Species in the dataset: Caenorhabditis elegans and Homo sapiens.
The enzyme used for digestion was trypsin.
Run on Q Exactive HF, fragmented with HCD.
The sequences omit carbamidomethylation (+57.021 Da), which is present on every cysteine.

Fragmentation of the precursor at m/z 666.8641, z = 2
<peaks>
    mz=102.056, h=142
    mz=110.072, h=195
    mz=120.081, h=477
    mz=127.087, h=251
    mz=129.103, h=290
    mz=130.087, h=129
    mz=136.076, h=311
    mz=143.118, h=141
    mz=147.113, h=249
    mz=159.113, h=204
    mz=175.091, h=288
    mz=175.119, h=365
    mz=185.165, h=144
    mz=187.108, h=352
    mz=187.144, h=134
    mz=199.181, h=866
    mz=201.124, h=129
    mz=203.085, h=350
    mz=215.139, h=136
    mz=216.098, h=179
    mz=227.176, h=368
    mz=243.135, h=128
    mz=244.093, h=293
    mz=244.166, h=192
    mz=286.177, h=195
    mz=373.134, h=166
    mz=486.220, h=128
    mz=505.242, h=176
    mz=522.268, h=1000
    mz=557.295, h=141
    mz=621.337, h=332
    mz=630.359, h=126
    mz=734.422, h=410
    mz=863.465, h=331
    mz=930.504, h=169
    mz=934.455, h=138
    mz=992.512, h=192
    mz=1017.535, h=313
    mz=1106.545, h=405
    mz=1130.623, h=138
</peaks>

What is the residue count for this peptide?
A total of 11 residues.

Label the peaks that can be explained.
y1: 175.119
y4: 522.268
y5: 621.337
y6: 734.422
y7: 863.465
y8: 992.512
y9: 1106.545
b2: 227.176
y4-NH3: 505.242
a2: 199.181
internal EL-CO: 215.139
internal NE-CO: 216.098
internal EL: 243.135
internal NE: 244.093
internal NEE: 373.134
internal LNEE: 486.220
E immonium: 102.056
Y immonium: 136.076

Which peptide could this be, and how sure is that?
LLNEELVPSYR
Assignment confidence: almost certain, 99%
Probable co-eluting peptide: AMLSSNVQDLVR, charge 2, m/z 666.85; its peaks: b2 203.085, y5 630.359, y8 930.504, y9 1017.535, y10 1130.623